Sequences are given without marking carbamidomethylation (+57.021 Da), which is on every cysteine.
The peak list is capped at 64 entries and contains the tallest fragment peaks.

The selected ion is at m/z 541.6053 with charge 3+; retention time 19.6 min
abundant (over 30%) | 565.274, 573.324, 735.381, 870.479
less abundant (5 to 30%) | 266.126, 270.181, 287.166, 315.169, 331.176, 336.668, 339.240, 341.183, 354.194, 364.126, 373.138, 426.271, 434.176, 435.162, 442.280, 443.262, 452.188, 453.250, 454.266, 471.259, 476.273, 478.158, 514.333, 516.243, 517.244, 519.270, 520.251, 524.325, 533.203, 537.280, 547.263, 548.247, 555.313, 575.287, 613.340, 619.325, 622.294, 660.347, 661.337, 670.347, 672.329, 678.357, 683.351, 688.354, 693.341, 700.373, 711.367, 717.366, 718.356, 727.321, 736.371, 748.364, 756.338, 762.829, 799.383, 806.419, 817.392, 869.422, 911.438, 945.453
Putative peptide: QHDALLGAEDPKLSE
Match confidence: high
Competing matches: none in contention
Modified residues: none | Formula: C69H111N19O26 | Share of listed intensity explained: 57% | Bonds covered: 9 of 14 | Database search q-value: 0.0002 | Source protein: Propionyl-CoA carboxylase, alpha subunit (pccA, Q1DDA2) | Protein's organism: Myxococcus xanthus | Observed mass: 1621.794 Da
Fragment assignments: y5 at 573.324, b5 at 565.274, b7 at 735.381, b4-NH3 at 435.162, y9 at 945.453, b4 at 452.188, b6 at 678.357, b5-NH3 at 548.247, b5-H2O at 547.263, y6 at 688.354, b8 at 806.419, y7 at 817.392, internal PKL at 339.240, y5++ at 287.166, internal DPKL at 454.266, y7-H2O at 799.383, b7-H2O at 717.366, b7-NH3 at 718.356, y4 at 476.273, a5 at 537.280, b4-H2O at 434.176, b3-NH3 at 364.126, internal DPK at 341.183, internal PKLS at 426.271, y5-H2O at 555.313, b6-H2O at 660.347, b2 at 266.126, internal GAED at 373.138, b6-NH3 at 661.337, y6-H2O at 670.347

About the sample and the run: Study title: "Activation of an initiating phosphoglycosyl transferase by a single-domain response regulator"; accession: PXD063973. Species: Myxococcus xanthus DK 1622. Recorded for this sample: strain: DK1622 background; material: cells. The digesting enzyme was trypsin. Acquisition details: instrument Orbitrap Exploris 480, fragmentation HCD.